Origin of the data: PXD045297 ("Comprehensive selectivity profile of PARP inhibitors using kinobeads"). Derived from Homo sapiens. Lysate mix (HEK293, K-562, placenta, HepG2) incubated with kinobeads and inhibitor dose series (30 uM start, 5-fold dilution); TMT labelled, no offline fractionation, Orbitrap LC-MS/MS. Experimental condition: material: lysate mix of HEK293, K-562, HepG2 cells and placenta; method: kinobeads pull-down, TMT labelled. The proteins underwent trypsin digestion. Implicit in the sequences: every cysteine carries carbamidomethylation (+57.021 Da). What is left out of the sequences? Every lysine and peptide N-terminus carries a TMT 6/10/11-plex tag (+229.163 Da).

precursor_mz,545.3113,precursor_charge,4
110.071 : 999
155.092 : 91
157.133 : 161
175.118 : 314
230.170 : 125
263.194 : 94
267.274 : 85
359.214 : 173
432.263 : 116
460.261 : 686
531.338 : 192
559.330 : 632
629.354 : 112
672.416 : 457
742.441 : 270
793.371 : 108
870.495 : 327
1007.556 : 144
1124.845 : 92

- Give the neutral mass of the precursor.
  Evaluating 4 × (m/z − 1.00728) gives 2177.216 Da.

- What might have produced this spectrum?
  ETVLAIDSIHQLGFIHR
Confidence: high, 99%

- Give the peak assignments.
  imm H at 110.07, y1 at 175.12, intact tag at 230.17, b1 at 359.21, a2 at 432.26, b2 at 460.26, a3 at 531.34, b3 at 559.33, y5 at 629.35, b4 at 672.42, y6 at 742.44, y7 at 870.50, y8 at 1007.56

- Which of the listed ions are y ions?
  y1, y5, y6, y7 and y8.